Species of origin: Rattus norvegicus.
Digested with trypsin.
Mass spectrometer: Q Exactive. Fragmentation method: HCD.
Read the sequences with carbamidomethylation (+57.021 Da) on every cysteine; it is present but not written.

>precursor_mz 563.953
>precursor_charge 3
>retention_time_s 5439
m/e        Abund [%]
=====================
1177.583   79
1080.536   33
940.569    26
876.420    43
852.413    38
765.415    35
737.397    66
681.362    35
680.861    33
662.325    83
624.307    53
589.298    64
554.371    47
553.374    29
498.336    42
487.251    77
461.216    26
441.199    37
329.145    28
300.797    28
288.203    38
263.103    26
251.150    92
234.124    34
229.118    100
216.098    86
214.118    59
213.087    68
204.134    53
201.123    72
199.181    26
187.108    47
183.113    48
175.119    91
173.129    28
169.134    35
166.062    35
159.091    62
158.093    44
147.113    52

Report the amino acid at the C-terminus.
K = lysine.

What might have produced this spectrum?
{"LDVNAPDIDIHGPEGK": "99%"}

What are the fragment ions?
147.11 is y1; 187.11 is y2-17; 201.12 is a2; 204.13 is y2; 229.12 is b2; 329.15 is internal-DVN; 441.20 is internal-PDID; 487.25 is y5; 589.30 is y11^2; 624.31 is y6; 737.40 is y7; 852.41 is y8; 1080.54 is y10; 1177.58 is y11

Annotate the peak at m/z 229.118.
mz=229.118; ion=b2; description=the first 2 residues (LD), charge 1+